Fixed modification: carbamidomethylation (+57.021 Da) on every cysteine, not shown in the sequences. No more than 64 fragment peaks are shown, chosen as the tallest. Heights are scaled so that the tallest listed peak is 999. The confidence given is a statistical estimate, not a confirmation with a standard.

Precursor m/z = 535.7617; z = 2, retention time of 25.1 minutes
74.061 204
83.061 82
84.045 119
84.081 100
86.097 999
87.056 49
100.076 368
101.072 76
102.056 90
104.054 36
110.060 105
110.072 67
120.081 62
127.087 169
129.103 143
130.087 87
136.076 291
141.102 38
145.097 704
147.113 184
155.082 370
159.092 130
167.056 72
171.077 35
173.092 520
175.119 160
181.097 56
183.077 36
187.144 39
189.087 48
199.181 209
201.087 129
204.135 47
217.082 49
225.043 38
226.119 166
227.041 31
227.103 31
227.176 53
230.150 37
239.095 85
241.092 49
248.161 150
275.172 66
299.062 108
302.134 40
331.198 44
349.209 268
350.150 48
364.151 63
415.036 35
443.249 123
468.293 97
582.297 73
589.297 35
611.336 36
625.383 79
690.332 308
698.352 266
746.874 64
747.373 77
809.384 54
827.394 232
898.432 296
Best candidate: ATAEYWTTK
Conf.: high, 99%
Chemical formula: C49H71N11O16; Precursor error: +0.8 ppm; Intensity explained: 53%; Cleavages seen: 6 of 8; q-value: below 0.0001; Neutral mass: 1069.509 Da; Stretches of unproven order: A1-T2, Y5-W6
Peak assignments: a2 (145.097), b2 (173.092), b2-18 (155.082), y7 (898.432), imm Y (136.076), y3 (349.209), y5 (698.352), y6 (827.394), imm T (74.061), y1 (147.113), b3-18 (226.119), y2 (248.161), y1-18 (129.103), imm W (159.092), AE internal (201.087), imm E-18 (84.045), imm K-17 (84.081), imm E (102.056), y1-17 (130.087), AEY internal (364.151), y6-18 (809.384), YW internal (350.150), y3-18 (331.198), TAE internal (302.134), y2-18 (230.150), AE-18 internal (183.077)

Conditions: Protein cleavage by trypsin. Fragmented using HCD.